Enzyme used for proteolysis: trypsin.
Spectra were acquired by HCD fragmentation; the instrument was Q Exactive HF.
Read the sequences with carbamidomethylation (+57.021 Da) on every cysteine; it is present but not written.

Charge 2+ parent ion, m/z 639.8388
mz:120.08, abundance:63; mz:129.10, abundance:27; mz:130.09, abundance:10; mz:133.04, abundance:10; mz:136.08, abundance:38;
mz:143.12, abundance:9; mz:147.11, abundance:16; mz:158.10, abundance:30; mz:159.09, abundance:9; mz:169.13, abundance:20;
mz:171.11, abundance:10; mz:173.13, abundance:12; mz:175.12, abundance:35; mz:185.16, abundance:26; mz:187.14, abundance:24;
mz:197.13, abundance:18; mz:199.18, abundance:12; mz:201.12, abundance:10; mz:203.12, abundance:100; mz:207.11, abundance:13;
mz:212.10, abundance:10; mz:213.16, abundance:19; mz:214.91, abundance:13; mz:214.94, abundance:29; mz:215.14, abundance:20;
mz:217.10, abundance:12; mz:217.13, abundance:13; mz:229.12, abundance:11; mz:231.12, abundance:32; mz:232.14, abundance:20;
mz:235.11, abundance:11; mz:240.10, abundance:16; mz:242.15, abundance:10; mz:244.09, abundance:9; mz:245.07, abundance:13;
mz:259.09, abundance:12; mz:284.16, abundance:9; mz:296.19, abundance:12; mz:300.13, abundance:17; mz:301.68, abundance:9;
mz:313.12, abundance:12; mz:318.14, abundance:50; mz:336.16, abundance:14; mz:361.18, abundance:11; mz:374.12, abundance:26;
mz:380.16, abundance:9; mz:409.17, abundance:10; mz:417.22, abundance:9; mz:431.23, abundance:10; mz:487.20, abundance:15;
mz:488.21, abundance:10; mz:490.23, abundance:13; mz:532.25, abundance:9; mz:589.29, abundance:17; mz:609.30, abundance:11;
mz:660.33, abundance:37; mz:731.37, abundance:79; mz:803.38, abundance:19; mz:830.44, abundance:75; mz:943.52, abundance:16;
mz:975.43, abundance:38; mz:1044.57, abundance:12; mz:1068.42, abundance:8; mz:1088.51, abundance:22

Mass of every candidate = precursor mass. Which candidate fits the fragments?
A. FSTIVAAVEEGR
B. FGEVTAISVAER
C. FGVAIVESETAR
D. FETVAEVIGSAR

A

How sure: 0.99
Ion assignments:
ion	m/z
imm. F	120.08
y1	175.12
a2	207.11
y2	232.14
b2	235.11
internal-VAA	242.15
b3-H2O	318.14
b3	336.16
y3	361.18
b4-H2O	431.23
y4	490.23
y5	589.29
y6	660.33
y7	731.37
y8	830.44
y9	943.52
y10	1044.57